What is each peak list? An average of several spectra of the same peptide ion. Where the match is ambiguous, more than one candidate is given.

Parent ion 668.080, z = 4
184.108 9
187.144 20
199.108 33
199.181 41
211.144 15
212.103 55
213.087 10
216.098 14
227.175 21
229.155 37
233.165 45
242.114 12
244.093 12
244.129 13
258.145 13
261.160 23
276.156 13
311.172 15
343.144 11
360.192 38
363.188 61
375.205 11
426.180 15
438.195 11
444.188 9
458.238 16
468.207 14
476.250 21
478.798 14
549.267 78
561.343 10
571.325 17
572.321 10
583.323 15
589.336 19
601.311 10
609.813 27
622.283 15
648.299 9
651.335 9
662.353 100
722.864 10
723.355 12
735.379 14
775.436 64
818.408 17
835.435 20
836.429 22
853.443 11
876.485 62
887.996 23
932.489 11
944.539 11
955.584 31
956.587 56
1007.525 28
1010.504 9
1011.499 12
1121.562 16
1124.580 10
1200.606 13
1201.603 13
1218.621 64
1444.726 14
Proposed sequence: FLNTLYTMGPSPEPNMTILWSEK [high]
Modifications: none | Molecular formula: C122H185N27O36S2 | Calculated monoisotopic mass: 2668.2917 Da | Species: Escherichia coli | Residues whose order the peaks leave open: F1-L2, Y6-T7, M8-S11, P12-E13, E22-K23
Annotation: 276.156 [y(2)]; 363.188 [y(3)]; 549.267 [y(4)]; 662.353 [y(5)]; 775.436 [y(6)]; 876.485 [y(7)]; 1007.525 [y(8)]; 1121.562 [y(9)]; 1218.621 [y(10)]; 609.813 [y(10)^2]; 1444.726 [y(12)]; 722.864 [y(12)^2]; 261.160 [b(2)]; 375.205 [b(3)]; 476.250 [b(4)]; 589.336 [b(5)]; 853.443 [b(7)]; 258.145 [y(2)-H2O]; 1200.606 [y(10)-H2O]; 1201.603 [y(10)-NH3]; 458.238 [b(4)-H2O]; 571.325 [b(5)-H2O]; 735.379 [b(6)-NH3]; 835.435 [b(7)-H2O]; 836.429 [b(7)-NH3]; 233.165 [a(2)]; 561.343 [a(5)]; 184.108 [int PN-CO]; 199.181 [int IL-CO]; 212.103 [int PN]; 216.098 [int NT]; 227.175 [int IL]; 242.114 [int GPS]; 343.144 [int PNM]; 438.195 [int PEPN]; 444.188 [int PNMT]; 622.283 [int PSPEPN]; 572.321 [b(5)-H2O M+1]; 723.355 [y(12)^2 M+1]

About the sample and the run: The specimen is from Escherichia coli. Peptides were fragmented with HCD.